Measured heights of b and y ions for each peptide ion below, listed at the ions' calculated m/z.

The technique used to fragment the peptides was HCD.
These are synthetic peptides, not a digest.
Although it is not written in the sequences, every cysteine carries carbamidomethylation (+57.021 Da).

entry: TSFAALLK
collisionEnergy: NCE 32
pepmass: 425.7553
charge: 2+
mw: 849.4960
masses: [749.456, 662.424, 515.355, 444.318, 373.281, 336.155, 331.715, 260.197, 189.087, 147.113]
heights: [47, 100, 92, 44, 29, 3, 5, 59, 60, 51]
label: ["y7", "y6", "y5", "y4", "y3", "b3", "y6^2", "y2", "b2", "y1"]

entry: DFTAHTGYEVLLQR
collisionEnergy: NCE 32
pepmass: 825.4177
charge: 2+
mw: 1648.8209
masses: [1387.733, 1347.658, 1286.685, 1234.574, 1215.648, 1121.490, 1078.589, 1022.421, 977.541, 920.520, 893.379, 767.904, 757.457, 730.315, 694.370, 673.294, 643.846, 628.414, 608.328, 572.246, 529.346, 435.187, 416.262, 364.150, 303.178, 263.103, 175.119]
heights: [5, 2, 14, 4, 39, 6, 100, 6, 82, 13, 3, 12, 14, 4, 15, 18, 10, 16, 45, 23, 12, 3, 10, 20, 9, 23, 18]
label: ["y12", "b12", "y11", "b11", "y10", "b10", "y9", "b9", "y8", "y7", "b8", "y13^2", "y6", "b7", "y12^2", "b6", "y11^2", "y5", "y10^2", "b5", "y4", "b4", "y3", "b3", "y2", "b2", "y1"]

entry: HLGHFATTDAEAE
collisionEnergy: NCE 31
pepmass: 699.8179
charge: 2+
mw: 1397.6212
masses: [1251.575, 1180.538, 1051.496, 980.458, 865.432, 764.384, 736.300, 663.336, 626.291, 592.299, 590.773, 526.251, 490.733, 445.231, 433.219, 382.696, 348.140, 332.172, 308.172, 251.150, 219.098, 148.060]
heights: [4, 20, 18, 15, 5, 7, 1, 15, 12, 9, 62, 62, 100, 8, 4, 6, 2, 3, 1, 11, 36, 22]
label: ["b12", "b11", "b10", "b9", "b8", "b7", "y7", "b6", "b12^2", "b5", "b11^2", "b10^2", "b9^2", "b4", "b8^2", "b7^2", "y3", "b6^2", "b3", "b2", "y2", "y1"]

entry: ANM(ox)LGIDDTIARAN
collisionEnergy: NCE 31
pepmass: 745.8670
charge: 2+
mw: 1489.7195
masses: [1158.611, 1045.527, 988.506, 875.422, 760.395, 653.327, 645.368, 544.320, 503.228, 446.207, 431.236, 360.199, 333.123, 186.087]
heights: [37, 100, 21, 54, 18, 7, 13, 6, 6, 6, 21, 14, 55, 12]
label: ["y11", "y10", "y9", "y8", "y7", "y12^2", "y6", "y5", "b5", "b4", "y4", "y3", "b3", "b2"]

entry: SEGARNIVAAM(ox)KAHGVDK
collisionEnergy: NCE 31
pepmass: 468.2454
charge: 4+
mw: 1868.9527
masses: [1043.530, 972.493, 901.456, 827.437, 754.421, 728.369, 628.345, 626.326, 615.284, 594.981, 571.803, 555.289, 551.967, 532.959, 522.269, 509.280, 501.242, 486.750, 451.232, 419.232, 418.230, 381.538, 377.714, 364.688, 361.208, 348.515, 308.146, 278.148, 274.103, 262.140, 217.082, 147.113]
heights: [2, 2, 4, 2, 17, 27, 2, 20, 24, 9, 16, 17, 100, 5, 65, 4, 2, 21, 14, 11, 17, 2, 7, 8, 3, 4, 5, 1, 3, 23, 43, 29]
label: ["y10", "y9", "y8", "b8", "y7", "b7", "y12^2", "y6", "b6", "y17^3", "y11^2", "y5", "y16^3", "y15^3", "y10^2", "y14^3", "b5", "y9^2", "y8^2", "y12^3", "y4", "y11^3", "y7^2", "b7^2", "y3", "y10^3", "b6^2", "y5^2", "b3", "y2", "b2", "y1"]

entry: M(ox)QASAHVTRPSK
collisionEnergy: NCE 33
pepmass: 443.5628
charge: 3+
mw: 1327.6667
masses: [824.474, 687.415, 642.266, 591.323, 588.346, 527.294, 491.775, 487.299, 448.259, 412.741, 347.138, 344.211, 331.198, 321.637, 276.101, 147.113]
heights: [17, 78, 7, 12, 100, 81, 72, 9, 17, 62, 7, 10, 16, 12, 13, 7]
label: ["y7", "y6", "b6", "y11^2", "y5", "y10^2", "y9^2", "y4", "y8^2", "y7^2", "b3", "y6^2", "y3", "b6^2", "b2", "y1"]

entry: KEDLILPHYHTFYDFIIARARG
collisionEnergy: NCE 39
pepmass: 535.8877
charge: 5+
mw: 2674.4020
masses: [1018.579, 982.500, 933.974, 903.552, 865.444, 783.912, 756.484, 715.383, 712.424, 664.859, 655.336, 643.400, 623.833, 622.985, 599.340, 591.325, 577.298, 530.316, 522.944, 509.793, 486.256, 473.771, 452.280, 416.224, 378.746, 373.172, 322.204, 303.178, 258.145, 232.140, 215.138]
heights: [3, 4, 5, 10, 54, 58, 2, 39, 9, 35, 15, 7, 2, 29, 42, 77, 3, 5, 6, 44, 38, 4, 100, 2, 10, 18, 7, 6, 16, 3, 5]
label: ["y9", "y16^2", "y15^2", "y8", "y14^2", "y13^2", "y7", "y12^2", "b6", "y11^2", "y16^3", "y6", "b10^2", "y15^3", "b5", "y10^2", "y14^3", "y5", "y13^3", "y9^2", "b4", "b8^2", "y8^2", "b10^3", "y7^2", "b3", "y6^2", "y3", "b2", "y2", "y6^3"]

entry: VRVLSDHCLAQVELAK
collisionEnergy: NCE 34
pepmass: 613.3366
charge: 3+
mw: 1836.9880
masses: [1151.599, 1080.562, 1031.555, 967.478, 871.525, 810.930, 807.447, 758.441, 754.388, 689.867, 687.404, 685.840, 670.388, 640.332, 584.811, 576.303, 559.345, 555.361, 540.785, 516.281, 484.243, 468.329, 460.277, 404.227, 331.234, 256.177, 218.150, 147.113]
heights: [8, 4, 17, 4, 25, 4, 32, 34, 43, 27, 10, 1, 100, 89, 28, 51, 12, 3, 33, 1, 64, 4, 11, 38, 17, 2, 26, 44]
label: ["b10", "b9", "y9", "b8", "y8", "b14^2", "b7", "y7", "b13^2", "b12^2", "y6", "y12^2", "b6", "b11^2", "y10^2", "b10^2", "y5", "b5", "b9^2", "y9^2", "b8^2", "b4", "y4", "b7^2", "y3", "b2", "y2", "y1"]

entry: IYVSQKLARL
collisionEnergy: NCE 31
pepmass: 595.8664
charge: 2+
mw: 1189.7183
masses: [1077.641, 914.578, 832.493, 815.510, 728.478, 600.419, 591.314, 539.324, 530.319, 472.324, 463.255, 457.793, 408.259, 376.223, 359.240, 288.203, 277.155]
heights: [10, 68, 4, 82, 18, 24, 2, 100, 20, 20, 4, 70, 26, 12, 14, 4, 88]
label: ["y9", "y8", "b7", "y7", "y6", "y5", "b5", "y9^2", "b9^2", "y4", "b4", "y8^2", "y7^2", "b3", "y3", "y2", "b2"]

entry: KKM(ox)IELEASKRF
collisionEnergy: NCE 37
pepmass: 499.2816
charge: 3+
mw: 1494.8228
masses: [1092.605, 979.521, 888.486, 850.478, 759.443, 737.394, 684.371, 646.359, 620.324, 608.352, 546.806, 537.314, 517.317, 490.264, 480.265, 450.282, 444.747, 425.743, 404.233, 380.225, 369.201, 323.683, 322.187, 304.679, 269.161, 259.162, 257.197, 166.086, 129.102]
heights: [7, 16, 2, 29, 4, 64, 4, 14, 3, 100, 5, 61, 5, 4, 1, 17, 2, 5, 5, 3, 4, 3, 9, 14, 10, 2, 5, 4, 42]
label: ["y9", "y8", "b7", "y7", "b6", "y6", "y11^2", "b5", "y10^2", "y5", "y9^2", "y4", "b4", "y8^2", "b8^2", "y3", "b7^2", "y7^2", "b3", "b6^2", "y6^2", "b5^2", "y2", "y5^2", "y4^2", "b4^2", "b2", "y1", "b2^2"]

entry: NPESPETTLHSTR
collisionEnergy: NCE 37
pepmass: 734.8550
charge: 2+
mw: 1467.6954
masses: [1257.607, 1128.564, 1041.532, 944.480, 815.437, 714.389, 613.342, 521.270, 500.258, 363.199, 341.146, 212.103]
heights: [9, 59, 100, 15, 28, 14, 6, 16, 9, 16, 19, 24]
label: ["y11", "y10", "y9", "y8", "y7", "y6", "y5", "y9^2", "y4", "y3", "b3", "b2"]